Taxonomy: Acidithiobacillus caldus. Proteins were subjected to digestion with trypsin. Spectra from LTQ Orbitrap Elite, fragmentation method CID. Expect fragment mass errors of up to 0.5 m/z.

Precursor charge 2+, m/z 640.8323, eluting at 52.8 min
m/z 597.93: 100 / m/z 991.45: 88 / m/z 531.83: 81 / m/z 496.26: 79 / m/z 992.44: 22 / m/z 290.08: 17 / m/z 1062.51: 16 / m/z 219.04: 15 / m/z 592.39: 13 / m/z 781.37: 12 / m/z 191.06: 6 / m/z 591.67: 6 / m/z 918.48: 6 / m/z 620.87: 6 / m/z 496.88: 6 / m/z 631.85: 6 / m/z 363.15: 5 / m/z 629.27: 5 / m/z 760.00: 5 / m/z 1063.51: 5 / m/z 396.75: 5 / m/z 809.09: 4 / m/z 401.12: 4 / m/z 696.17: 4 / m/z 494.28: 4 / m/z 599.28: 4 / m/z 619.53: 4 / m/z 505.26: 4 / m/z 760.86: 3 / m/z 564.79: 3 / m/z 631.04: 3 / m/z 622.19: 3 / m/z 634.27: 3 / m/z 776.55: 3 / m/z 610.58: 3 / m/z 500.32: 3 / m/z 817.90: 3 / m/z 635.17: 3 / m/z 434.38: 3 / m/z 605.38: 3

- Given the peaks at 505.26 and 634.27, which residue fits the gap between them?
  The peaks are 129.01 apart, matching glutamate (E) with residue mass 129.04.

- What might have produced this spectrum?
  1. AFAPIFEAASEK	near certain

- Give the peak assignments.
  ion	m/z
a2	191.06
b2	219.04
b3	290.08
y3	363.15
y9++	496.26
b5	500.32
y5	505.26
y10++	531.83
y11++	605.38
b6-H2O	629.27
precursor-H2O++	631.85
y6	634.27
y7	781.37
b9	918.48
y9	991.45
y9 13C	992.44
y10	1062.51
y10 13C	1063.51

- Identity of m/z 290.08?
  m/z 290.08 corresponds to b3, i.e. the first 3 residues (AFA), charge 1+.

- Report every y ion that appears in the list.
  y3, y5, y6, y7, y9, y10 and y11.